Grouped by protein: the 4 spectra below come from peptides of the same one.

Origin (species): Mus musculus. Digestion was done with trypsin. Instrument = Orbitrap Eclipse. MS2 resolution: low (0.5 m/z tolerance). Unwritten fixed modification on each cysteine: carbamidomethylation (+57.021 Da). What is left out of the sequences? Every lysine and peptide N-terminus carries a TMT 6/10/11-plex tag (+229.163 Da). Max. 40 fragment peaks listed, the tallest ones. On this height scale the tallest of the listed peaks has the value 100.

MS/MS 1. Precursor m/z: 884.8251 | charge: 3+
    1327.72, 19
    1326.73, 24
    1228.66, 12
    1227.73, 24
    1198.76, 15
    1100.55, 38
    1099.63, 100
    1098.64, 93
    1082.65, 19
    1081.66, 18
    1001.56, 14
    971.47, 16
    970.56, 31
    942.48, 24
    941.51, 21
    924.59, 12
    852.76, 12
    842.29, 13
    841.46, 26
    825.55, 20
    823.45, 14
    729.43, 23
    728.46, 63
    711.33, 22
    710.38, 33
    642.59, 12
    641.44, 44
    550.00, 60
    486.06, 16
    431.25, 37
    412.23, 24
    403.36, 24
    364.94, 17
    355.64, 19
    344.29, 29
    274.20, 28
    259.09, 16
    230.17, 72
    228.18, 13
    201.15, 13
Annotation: [(274.20, "y2"), (1001.56, "y7"), (1098.64, "y8"), (550.00, "y8++"), (1227.73, "y9"), (344.29, "b1"), (431.25, "b2"), (641.44, "b4"), (728.46, "b5"), (364.94, "b5++"), (841.46, "b6"), (970.56, "b7"), (1099.63, "b8"), (1198.76, "b9"), (710.38, "b5-H2O"), (823.45, "b6-H2O"), (1082.65, "b8-NH3"), (403.36, "y3 or a2"), (486.06, "b7++ or y11+++"), (1081.66, "y8-NH3 or b8-H2O"), (1326.73, "y10 or b10"), (642.59, "b4 isotope"), (729.43, "b5 isotope"), (842.29, "b6 isotope"), (971.47, "b7 isotope"), (1100.55, "b8 isotope"), (1228.66, "y9 isotope")]
Candidate sequences:
  NSPLSIEEVQVEPPKSGEVR: 0.99

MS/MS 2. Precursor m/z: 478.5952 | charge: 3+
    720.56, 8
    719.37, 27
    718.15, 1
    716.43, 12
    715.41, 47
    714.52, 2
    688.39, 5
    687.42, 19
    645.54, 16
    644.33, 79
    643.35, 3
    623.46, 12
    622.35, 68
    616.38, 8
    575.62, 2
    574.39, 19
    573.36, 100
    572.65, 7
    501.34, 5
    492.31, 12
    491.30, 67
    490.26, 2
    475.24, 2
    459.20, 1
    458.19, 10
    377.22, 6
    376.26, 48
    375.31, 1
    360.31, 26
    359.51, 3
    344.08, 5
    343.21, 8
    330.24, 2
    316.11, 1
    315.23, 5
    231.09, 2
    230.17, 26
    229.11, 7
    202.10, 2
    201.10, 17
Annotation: [(376.26, "y1"), (491.30, "y2"), (622.35, "y3"), (719.37, "y4"), (360.31, "y4++"), (343.21, "b1"), (458.19, "b2"), (573.36, "b3"), (644.33, "b4"), (715.41, "b5"), (315.23, "a1"), (377.22, "y1 isotope"), (459.20, "b2 isotope"), (492.31, "y2 isotope"), (574.39, "b3 isotope"), (623.46, "y3 isotope"), (716.43, "b5 isotope"), (720.56, "y4 isotope")]
Candidate sequences:
  IDDAAPMDK: 0.99

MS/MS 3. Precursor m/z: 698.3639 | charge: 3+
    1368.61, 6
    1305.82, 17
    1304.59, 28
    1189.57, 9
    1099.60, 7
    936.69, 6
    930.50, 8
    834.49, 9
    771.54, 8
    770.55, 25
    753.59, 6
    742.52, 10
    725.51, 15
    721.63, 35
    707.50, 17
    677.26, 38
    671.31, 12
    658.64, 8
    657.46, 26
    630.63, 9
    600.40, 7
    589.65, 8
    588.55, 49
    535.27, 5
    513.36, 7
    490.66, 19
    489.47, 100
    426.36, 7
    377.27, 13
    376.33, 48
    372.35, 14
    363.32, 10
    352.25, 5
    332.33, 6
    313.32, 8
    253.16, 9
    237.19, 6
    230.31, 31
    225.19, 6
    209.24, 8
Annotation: [(376.33, "y1"), (489.47, "y2"), (588.55, "y3"), (725.51, "y4"), (363.32, "y4++"), (1099.60, "y8"), (630.63, "y9++"), (721.63, "b5"), (834.49, "b6"), (1368.61, "b11"), (753.59, "b12++"), (707.50, "y4-H2O"), (490.66, "y2 isotope"), (589.65, "y3 isotope")]
Candidate sequences:
  M(ox)ISSGICGSDDHVLK: 0.99

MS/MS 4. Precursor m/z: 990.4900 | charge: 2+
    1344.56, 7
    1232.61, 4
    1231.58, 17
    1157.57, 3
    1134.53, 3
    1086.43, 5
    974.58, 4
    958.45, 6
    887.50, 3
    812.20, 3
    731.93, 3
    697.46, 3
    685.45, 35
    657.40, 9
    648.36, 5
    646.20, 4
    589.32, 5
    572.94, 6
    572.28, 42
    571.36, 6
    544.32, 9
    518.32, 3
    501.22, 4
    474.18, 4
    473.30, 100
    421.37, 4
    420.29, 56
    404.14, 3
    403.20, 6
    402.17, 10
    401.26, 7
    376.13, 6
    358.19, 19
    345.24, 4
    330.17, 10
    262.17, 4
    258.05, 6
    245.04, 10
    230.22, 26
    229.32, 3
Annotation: [(262.17, "y2"), (420.29, "y4"), (648.36, "y6"), (358.19, "b1"), (473.30, "b2"), (572.28, "b3"), (685.45, "b4"), (1086.43, "b8"), (245.04, "y2-NH3"), (345.24, "y3-H2O"), (402.17, "y4-H2O"), (518.32, "y5-NH3"), (330.17, "a1"), (544.32, "a3"), (657.40, "a4"), (1157.57, "a9"), (421.37, "y4 isotope"), (474.18, "b2 isotope")]
Candidate sequences:
  QDVLPCSGVM(ox)LDGTSR: 0.99

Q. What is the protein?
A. Alcohol dehydrogenase 6A (class V) (Adh6a, E9Q5Z6).

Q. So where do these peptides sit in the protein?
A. NSPLSIEEVQVEPPKSGEVR (19-38), MISSGICGSDDHVLK (41-55), QDVLPCSGVMLDGTSR (115-130), IDDAAPMDK (161-169).

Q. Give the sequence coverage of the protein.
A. That is 60 of 375 residues, so 16%.